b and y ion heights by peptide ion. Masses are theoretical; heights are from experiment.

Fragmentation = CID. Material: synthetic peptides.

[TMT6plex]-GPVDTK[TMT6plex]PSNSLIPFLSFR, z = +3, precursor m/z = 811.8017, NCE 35
```
287.19 [5] [b1];
409.22 [3] [y3];
483.31 [4] [b3];
522.30 [2] [y4];
528.83 [24] [b6(2+)];
540.32 [1] [y9(2+)];
577.35 [2] [b7(2+)];
597.34 [3] [y10(2+)];
598.34 [63] [b4];
620.87 [4] [b8(2+)];
640.85 [2] [y11(2+)];
669.37 [3] [y5];
677.89 [8] [b9(2+)];
689.38 [1] [y12(2+)];
699.39 [7] [b5];
721.41 [11] [b10(2+)];
766.42 [40] [y6];
777.95 [22] [b11(2+)];
834.49 [32] [b12(2+)];
868.01 [4] [y13(2+)];
879.51 [8] [y7];
883.02 [2] [b13(2+)];
918.53 [100] [y14(2+)];
956.55 [6] [b14(2+)];
976.05 [4] [y15(2+)];
992.59 [6] [y8];
1013.09 [3] [b15(2+)];
1025.58 [2] [y16(2+)];
1056.65 [7] [b6];
1074.11 [14] [y17(2+)];
1079.62 [8] [y9];
1130.14 [9] [b17(2+)];
1193.67 [3] [y10];
1280.70 [3] [y11];
1377.75 [20] [y12];
1667.97 [2] [b12]
```

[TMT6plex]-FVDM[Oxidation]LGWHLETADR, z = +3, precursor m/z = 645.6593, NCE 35
```
231.62 [1] [y4(2+)];
290.15 [1] [y2];
352.68 [2] [y6(2+)];
361.18 [4] [y3];
377.24 [6] [b1];
421.21 [48] [y7(2+)];
462.23 [21] [y4];
476.31 [4] [b2];
514.25 [11] [y8(2+)];
542.76 [19] [y9(2+)];
591.33 [100] [b3];
599.30 [7] [y10(2+)];
616.31 [71] [b8(2+)];
672.85 [67] [b9(2+)];
704.36 [92] [y6];
730.34 [2] [y12(2+)];
737.37 [35] [b10(2+)];
738.37 [18] [b4];
779.87 [3] [y13(2+)];
787.90 [9] [b11(2+)];
823.42 [5] [b12(2+)];
841.42 [55] [y7];
851.45 [12] [b5];
880.93 [78] [b13(2+)];
908.47 [37] [b6];
1027.50 [8] [y8];
1084.52 [9] [y9];
1094.55 [32] [b7];
1197.60 [1] [y10]
```

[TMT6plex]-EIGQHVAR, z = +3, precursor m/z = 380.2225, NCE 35
```
175.12 [23] [y1];
241.65 [78] [y4(2+)];
246.16 [48] [y2];
305.67 [2] [y5(2+)];
334.19 [11] [y6(2+)];
345.22 [100] [y3];
359.21 [50] [b1];
390.73 [32] [y7(2+)];
397.72 [79] [b5(2+)];
447.26 [25] [b6(2+)];
472.30 [21] [b2];
482.28 [65] [y4];
482.77 [52] [b7(2+)];
529.32 [30] [b3];
610.34 [2] [y5];
657.38 [55] [b4];
667.36 [2] [y6];
794.44 [1] [b5]
```

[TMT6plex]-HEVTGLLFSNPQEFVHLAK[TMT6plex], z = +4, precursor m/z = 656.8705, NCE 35
```
298.17 [1] [b3(2+)];
349.23 [3] [y4(2+)];
367.23 [1] [b1];
376.28 [5] [y1];
377.21 [21] [b5(2+)];
433.25 [5] [y9(3+)];
433.75 [72] [b6(2+)];
447.31 [8] [y2];
471.27 [3] [y10(3+)];
472.30 [3] [y6(2+)];
490.29 [59] [b7(2+)];
496.27 [2] [b2];
536.82 [3] [y7(2+)];
549.30 [21] [y12(3+)];
560.40 [4] [y3];
563.83 [22] [b8(2+)];
587.00 [10] [y13(3+)];
595.34 [5] [b3];
600.85 [4] [y8(2+)];
607.34 [12] [b9(2+)];
624.69 [1] [y14(3+)];
643.70 [3] [y15(3+)];
649.38 [22] [y9(2+)];
664.36 [4] [b10(2+)];
677.38 [2] [y16(3+)];
696.39 [3] [b4];
697.46 [7] [y4];
706.40 [53] [y10(2+)];
712.89 [1] [b11(2+)];
726.72 [1] [b17(3+)];
749.91 [81] [y11(2+)];
753.41 [11] [b5];
796.52 [1] [y5];
823.45 [100] [y12(2+)];
841.44 [1] [b13(2+)];
866.49 [21] [b6];
879.99 [25] [y13(2+)];
936.53 [1] [y14(2+)];
965.04 [2] [y15(2+)];
979.58 [12] [b7]
```

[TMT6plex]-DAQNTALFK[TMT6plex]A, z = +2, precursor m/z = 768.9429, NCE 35
```
345.20 [29] [b1];
389.75 [2] [y5(2+)];
416.23 [13] [b2];
447.31 [23] [y2];
544.29 [20] [b3];
561.33 [2] [y8(2+)];
594.38 [36] [y3];
596.85 [3] [y9(2+)];
658.34 [19] [b4];
707.47 [25] [y4];
724.42 [100] [b9(2+)];
759.38 [22] [b5];
778.50 [18] [y5];
830.42 [23] [b6];
879.55 [16] [y6];
943.50 [30] [b7];
993.59 [21] [y7];
1090.57 [17] [b8];
1121.65 [10] [y8];
1192.69 [20] [y9]
```

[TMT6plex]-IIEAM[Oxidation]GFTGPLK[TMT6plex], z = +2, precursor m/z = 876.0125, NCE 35
```
343.25 [47] [b1];
376.28 [53] [y1];
446.28 [3] [y6(2+)];
456.34 [44] [b2];
474.79 [3] [y7(2+)];
489.36 [10] [y2];
548.31 [3] [y8(2+)];
585.38 [100] [b3];
586.41 [70] [y3];
643.43 [83] [y4];
656.42 [64] [b4];
704.89 [5] [y11(2+)];
744.48 [90] [y5];
803.45 [43] [b5];
860.47 [14] [b6];
891.55 [14] [y6];
948.57 [56] [y7];
1007.54 [30] [b7];
1095.61 [27] [y8];
1108.59 [27] [b8];
1165.61 [22] [b9];
1166.64 [39] [y9];
1262.67 [3] [b10];
1295.69 [26] [y10];
1375.75 [31] [b11];
1408.77 [35] [y11]
```

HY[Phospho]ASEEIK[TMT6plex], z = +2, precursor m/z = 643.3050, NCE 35
```
374.23 [1] [y4(2+)];
376.28 [48] [y1];
381.10 [61] [b2];
417.74 [3] [y5(2+)];
452.13 [14] [b3];
453.26 [3] [y6(2+)];
489.36 [42] [y2];
539.16 [8] [b4];
618.40 [36] [y3];
668.21 [13] [b5];
747.45 [15] [y4];
797.25 [20] [b6];
834.48 [46] [y5];
905.51 [100] [y6];
910.33 [29] [b7];
1148.54 [34] [y7]
```

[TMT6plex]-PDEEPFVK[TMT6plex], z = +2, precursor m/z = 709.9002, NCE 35
```
376.28 [41] [y1];
442.25 [100] [b2];
475.34 [18] [y2];
571.29 [43] [b3];
622.41 [6] [y3];
700.34 [69] [b4];
719.47 [96] [y4];
797.39 [2] [b5];
848.51 [30] [y5];
944.46 [18] [b6];
977.55 [68] [y6];
1043.52 [28] [b7];
1092.58 [6] [y7]
```

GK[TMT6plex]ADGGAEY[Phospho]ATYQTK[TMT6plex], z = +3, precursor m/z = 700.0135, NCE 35
```
243.67 [2] [b3(2+)];
301.18 [3] [b4(2+)];
303.19 [3] [y3(2+)];
329.69 [1] [b5(2+)];
358.20 [5] [b6(2+)];
376.28 [55] [y1];
384.73 [9] [y4(2+)];
393.72 [3] [b7(2+)];
415.29 [7] [b2];
435.25 [1] [y5(2+)];
458.24 [7] [b8(2+)];
470.77 [6] [y6(2+)];
477.32 [75] [y2];
486.32 [8] [b3];
579.76 [31] [b9(2+)];
592.28 [11] [y7(2+)];
601.35 [23] [b4];
605.38 [80] [y3];
615.27 [66] [b10(2+)];
656.80 [79] [y8(2+)];
658.37 [30] [b5];
665.80 [88] [b11(2+)];
692.32 [33] [y9(2+)];
715.39 [7] [b6];
720.83 [6] [y10(2+)];
747.33 [43] [b12(2+)];
749.34 [8] [y11(2+)];
768.45 [45] [y4];
786.43 [9] [b7];
806.86 [5] [y12(2+)];
811.36 [100] [b13(2+)];
842.38 [4] [y13(2+)];
861.88 [66] [b14(2+)];
869.49 [31] [y5];
915.47 [10] [b8];
940.53 [14] [y6];
1158.50 [4] [b9];
1183.56 [4] [y7];
1229.54 [6] [b10];
1330.59 [4] [b11];
1493.65 [1] [b12]
```